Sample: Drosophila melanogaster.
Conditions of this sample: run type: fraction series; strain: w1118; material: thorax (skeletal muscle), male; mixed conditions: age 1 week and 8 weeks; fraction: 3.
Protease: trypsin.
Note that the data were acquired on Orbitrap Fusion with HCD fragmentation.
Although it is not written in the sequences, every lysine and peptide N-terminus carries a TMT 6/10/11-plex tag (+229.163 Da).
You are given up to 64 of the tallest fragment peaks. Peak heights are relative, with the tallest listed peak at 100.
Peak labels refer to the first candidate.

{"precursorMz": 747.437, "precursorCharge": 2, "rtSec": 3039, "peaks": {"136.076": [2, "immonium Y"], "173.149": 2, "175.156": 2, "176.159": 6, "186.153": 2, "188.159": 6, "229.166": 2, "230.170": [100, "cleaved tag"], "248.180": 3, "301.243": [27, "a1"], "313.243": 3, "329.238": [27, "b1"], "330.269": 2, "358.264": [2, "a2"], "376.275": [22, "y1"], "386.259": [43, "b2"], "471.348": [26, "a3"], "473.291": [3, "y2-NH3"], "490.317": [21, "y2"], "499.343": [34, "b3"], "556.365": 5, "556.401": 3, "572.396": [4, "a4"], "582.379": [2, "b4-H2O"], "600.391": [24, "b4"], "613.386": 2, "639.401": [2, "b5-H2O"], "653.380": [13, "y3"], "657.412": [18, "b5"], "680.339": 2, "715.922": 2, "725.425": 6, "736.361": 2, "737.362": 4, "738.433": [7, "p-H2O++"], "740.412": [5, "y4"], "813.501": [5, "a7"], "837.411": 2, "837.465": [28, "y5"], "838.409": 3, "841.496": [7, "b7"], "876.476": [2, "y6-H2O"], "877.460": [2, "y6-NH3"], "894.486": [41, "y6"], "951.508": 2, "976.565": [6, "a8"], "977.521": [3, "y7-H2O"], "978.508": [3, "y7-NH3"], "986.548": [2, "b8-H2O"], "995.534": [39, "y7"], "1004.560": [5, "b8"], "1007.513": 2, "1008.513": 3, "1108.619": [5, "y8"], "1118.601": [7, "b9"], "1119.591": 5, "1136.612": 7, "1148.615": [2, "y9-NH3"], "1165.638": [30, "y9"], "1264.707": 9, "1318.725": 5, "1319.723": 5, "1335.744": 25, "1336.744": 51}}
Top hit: VGITGPSYNK
Confidence: 99%
Monoisotopic mass: 1492.8655 Da; Explained intensity: 76%; Cleavages seen: 9 of 9; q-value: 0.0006; Observed mass: 1492.859 Da; Stretches of unproven order: none